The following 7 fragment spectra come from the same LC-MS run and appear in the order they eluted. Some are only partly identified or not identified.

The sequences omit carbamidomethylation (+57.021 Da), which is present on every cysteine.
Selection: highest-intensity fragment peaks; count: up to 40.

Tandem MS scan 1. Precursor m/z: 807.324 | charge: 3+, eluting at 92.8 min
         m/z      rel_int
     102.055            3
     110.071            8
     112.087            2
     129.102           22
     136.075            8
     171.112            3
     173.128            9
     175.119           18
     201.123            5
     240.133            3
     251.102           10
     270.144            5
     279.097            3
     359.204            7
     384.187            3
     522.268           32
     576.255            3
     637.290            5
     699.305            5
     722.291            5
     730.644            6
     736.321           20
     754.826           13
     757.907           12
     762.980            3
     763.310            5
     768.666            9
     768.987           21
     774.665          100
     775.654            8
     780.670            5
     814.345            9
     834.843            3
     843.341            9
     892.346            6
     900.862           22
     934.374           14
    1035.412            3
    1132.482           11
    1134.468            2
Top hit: DYTYRDYGHS(+79.97)SSRDDYPSR
Match probability: 0.35
Other candidates: DYTYRDYGHSS(+79.97)SRDDYPSR (confidence 0.30); DYTYRDYGHSSS(+79.97)RDDYPSR (confidence 0.30)
The site of the modification is ambiguous.
Measured neutral mass: 2418.950 Da
Ions assigned, taking the likeliest candidate: y1 at 175.119 | y3 at 359.204 | y4 at 522.268 | y5 at 637.290 | y12++ at 722.291 | y18+++ at 768.987 | b2 at 279.097 | b5 at 699.305 | b6 at 814.345 | b14++ at 892.346 | y10-H3PO4++ at 576.255 | y13-H3PO4++ at 754.826 | b14-H3PO4++ at 843.341 | b15-H3PO4++ at 900.862 | a2 at 251.102 | precursor-H3PO4+++ at 774.665 | imm. H at 110.071 | imm. R-NH3 at 112.087 | imm. Y at 136.075

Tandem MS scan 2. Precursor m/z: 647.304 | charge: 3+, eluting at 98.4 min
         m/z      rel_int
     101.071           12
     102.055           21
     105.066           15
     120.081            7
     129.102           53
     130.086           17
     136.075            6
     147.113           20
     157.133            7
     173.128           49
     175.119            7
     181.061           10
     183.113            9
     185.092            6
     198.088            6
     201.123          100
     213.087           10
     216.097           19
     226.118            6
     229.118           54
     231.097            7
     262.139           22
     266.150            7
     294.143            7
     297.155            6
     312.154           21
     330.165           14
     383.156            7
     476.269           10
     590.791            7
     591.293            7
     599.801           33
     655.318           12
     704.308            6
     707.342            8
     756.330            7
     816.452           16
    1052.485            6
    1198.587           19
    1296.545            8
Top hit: VETVSQPSES(+79.97)PKDTIDK
Match probability: 0.80
Other candidates: VETVSQPS(+79.97)ESPKDTIDK (confidence 0.20)
The site of the modification is ambiguous.
Source protein: Protein SCAF11 (SCAF11, Q99590)
Measured neutral mass: 1938.890 Da
Ions assigned, taking the likeliest candidate: y1 at 147.113 | y2 at 262.139 | y4 at 476.269 | y5 at 591.293 | y7 at 816.452 | y13++ at 756.330 | b2 at 229.118 | b3 at 330.165 | y1-H2O at 129.102 | y1-NH3 at 130.086 | y11-H3PO4 at 1198.587 | y11-H3PO4++ at 599.801 | y12-NH3++ at 704.308 | y13-H3PO4++ at 707.342 | b3-H2O at 312.154 | a2 at 201.123 | internal PS at 185.092 | internal SQ-H2O at 198.088 | internal ET-H2O at 213.087 | internal SQ at 216.097 | internal QP at 226.118 | internal ET at 231.097 | imm. Q at 101.071 | imm. E at 102.055

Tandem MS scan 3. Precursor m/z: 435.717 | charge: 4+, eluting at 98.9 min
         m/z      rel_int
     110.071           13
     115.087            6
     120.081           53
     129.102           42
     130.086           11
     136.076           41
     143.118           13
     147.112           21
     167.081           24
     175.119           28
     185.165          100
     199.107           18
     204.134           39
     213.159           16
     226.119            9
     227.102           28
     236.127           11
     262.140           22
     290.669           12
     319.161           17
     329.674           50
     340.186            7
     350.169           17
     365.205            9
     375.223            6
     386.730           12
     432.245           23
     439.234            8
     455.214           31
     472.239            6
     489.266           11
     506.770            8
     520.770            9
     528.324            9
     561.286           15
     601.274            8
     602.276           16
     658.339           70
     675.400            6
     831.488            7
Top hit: RAHSKS(+79.97)LDYLNLDK
Match probability: 0.80
Other candidates: RAHS(+79.97)KSLDYLNLDK (confidence 0.15)
The site of the modification is ambiguous.
Source protein: Macrophage immunometabolism regulator (MACIR, Q96GV9)
Measured neutral mass: 1738.839 Da
Ions assigned, taking the likeliest candidate: y1 at 147.112 | y2 at 262.140 | y3 at 375.223 | y4 at 489.266 | b3 at 365.205 | b5++ at 290.669 | y1-H2O at 129.102 | y1-NH3 at 130.086 | y4-NH3 at 472.239 | b8-H3PO4++ at 439.234 | b9-H3PO4++ at 520.770 | imm. H at 110.071 | imm. Y at 136.076

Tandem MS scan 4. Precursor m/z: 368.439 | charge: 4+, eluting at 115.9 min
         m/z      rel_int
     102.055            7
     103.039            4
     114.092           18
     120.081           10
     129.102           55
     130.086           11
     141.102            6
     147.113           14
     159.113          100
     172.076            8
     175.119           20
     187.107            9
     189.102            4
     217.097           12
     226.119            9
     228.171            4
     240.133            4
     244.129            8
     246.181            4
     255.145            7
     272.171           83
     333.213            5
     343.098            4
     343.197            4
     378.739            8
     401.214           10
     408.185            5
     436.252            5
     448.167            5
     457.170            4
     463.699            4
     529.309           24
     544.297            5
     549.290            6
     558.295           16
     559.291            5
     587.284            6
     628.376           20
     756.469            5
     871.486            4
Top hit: SVVS(+79.97)FDKVKEPR
Match probability: 0.98
Other candidates: none
Explained intensity: 61%
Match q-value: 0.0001
Source protein: Scaffold attachment factor B1 (SAFB, Q15424)
Measured neutral mass: 1469.727 Da
Ions assigned: y1 at 175.119 | y2 at 272.171 | y3 at 401.214 | y4 at 529.309 | y5 at 628.376 | y6 at 756.469 | y6++ at 378.739 | y7++ at 436.252 | b2 at 187.107 | y2-NH3 at 255.145 | y9-H3PO4++ at 544.297 | a2 at 159.113 | internal KV at 228.171 | internal DK at 244.129 | internal DKV at 343.197 | imm. E at 102.055 | imm. F at 120.081

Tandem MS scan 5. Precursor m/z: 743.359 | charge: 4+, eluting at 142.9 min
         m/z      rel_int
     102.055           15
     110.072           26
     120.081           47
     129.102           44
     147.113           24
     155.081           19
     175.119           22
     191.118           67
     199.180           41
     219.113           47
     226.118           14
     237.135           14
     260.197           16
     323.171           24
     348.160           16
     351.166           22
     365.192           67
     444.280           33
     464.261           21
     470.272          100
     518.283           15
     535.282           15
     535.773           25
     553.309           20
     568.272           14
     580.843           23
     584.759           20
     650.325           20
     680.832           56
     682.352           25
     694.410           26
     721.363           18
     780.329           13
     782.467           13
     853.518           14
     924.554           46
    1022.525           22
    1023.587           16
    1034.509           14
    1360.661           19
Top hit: LLGSKS(+79.97)PGPGPGPGAGAEPGATGGSSHFISSR
Match probability: 0.45
Other candidates: LLGS(+79.97)KSPGPGPGPGAGAEPGATGGSSHFISSR (confidence 0.15)
The site of the modification is ambiguous.
Measured neutral mass: 2969.407 Da
Ions assigned, taking the likeliest candidate: y1 at 175.119 | y10 at 1034.509 | y11++ at 568.272 | y14 at 1360.661 | y14++ at 680.832 | y6-NH3++ at 365.192 | a2 at 199.180 | internal PGA at 226.118 | imm. E at 102.055 | imm. H at 110.072 | imm. F at 120.081

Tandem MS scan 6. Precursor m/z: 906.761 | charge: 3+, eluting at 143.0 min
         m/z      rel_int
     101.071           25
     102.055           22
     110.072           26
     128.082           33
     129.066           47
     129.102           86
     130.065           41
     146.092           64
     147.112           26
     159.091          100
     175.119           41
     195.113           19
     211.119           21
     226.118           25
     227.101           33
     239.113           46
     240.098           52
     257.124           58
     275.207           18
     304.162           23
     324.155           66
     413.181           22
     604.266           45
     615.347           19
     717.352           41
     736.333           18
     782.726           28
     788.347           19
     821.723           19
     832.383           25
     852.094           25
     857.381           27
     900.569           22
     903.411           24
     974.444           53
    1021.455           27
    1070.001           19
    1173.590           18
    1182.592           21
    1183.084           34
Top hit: QQPPEPEWIGDGESTS(+79.97)PSDKVVKK
Match probability: 0.30
Other candidates: QQPPEPEWIGDGESTSPS(+79.97)DKVVKK (confidence 0.15); QQPPEPEWIGDGES(+79.97)TSPSDKVVKK (confidence 0.10); QQPPEPEWIGDGEST(+79.97)SPSDKVVKK (confidence 0.05)
The site of the modification is ambiguous.
Measured neutral mass: 2717.261 Da
Ions assigned, taking the likeliest candidate: y1 at 147.112 | y2 at 275.207 | y19++ at 1070.001 | b2 at 257.124 | y1-H2O at 129.102 | y22-H3PO4++ at 1182.592 | b2-H2O at 239.113 | b2-NH3 at 240.098 | a1 at 101.071 | internal PPE at 324.155 | internal PEW at 413.181 | internal PPEPEW at 736.333 | imm. E at 102.055 | imm. W at 159.091 | y22-H3PO4++ iso1 at 1183.084

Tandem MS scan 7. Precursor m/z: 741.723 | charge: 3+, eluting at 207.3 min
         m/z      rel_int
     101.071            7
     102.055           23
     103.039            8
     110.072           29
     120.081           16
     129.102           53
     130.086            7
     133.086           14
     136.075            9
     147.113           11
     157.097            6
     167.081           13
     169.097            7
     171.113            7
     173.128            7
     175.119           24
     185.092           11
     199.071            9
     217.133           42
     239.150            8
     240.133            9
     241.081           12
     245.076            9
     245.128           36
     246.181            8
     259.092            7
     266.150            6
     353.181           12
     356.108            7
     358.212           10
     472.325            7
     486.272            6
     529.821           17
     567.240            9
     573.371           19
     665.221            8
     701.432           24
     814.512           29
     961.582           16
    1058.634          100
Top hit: QKS(+79.97)EEPSVSIPFLQTALLR
Match probability: 0.50
Other candidates: QKSEEPS(+79.97)VSIPFLQTALLR (confidence 0.20); QKSEEPSVS(+79.97)IPFLQTALLR (confidence 0.15)
The site of the modification is ambiguous.
Source protein: Centrosomal protein of 170 kDa (CEP170, Q5SW79)
Measured neutral mass: 2222.147 Da
Ions assigned, taking the likeliest candidate: y1 at 175.119 | y4 at 472.325 | y5 at 573.371 | y6 at 701.432 | y7 at 814.512 | y8 at 961.582 | y9 at 1058.634 | y9++ at 529.821 | b2-H2O at 239.150 | b2-NH3 at 240.133 | b2-H2O++ at 120.081 | b5-NH3 at 665.221 | a1 at 101.071 | internal PS-CO at 157.097 | internal PS-H2O at 167.081 | internal PS at 185.092 | internal PF-CO at 217.133 | internal EE-H2O at 241.081 | internal PF at 245.128 | internal EE at 259.092 | internal IPF at 358.212 | internal PFLQ at 486.272 | imm. E at 102.055

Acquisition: Sample from Homo sapiens. Phosphoproteomics of human multiple myeloma cell lines to study RAS-related signaling. Here two lines, MM.1S and AMO-1, are profiled in three biological replicates each, label-free. Recorded for this sample: health: multiple myeloma; strain: AMO-1; extract: phosphopeptide enrichment (Fe3+-IMAC). Cleavage enzyme: trypsin. Precursors were fragmented using HCD; instrument: Q Exactive Plus.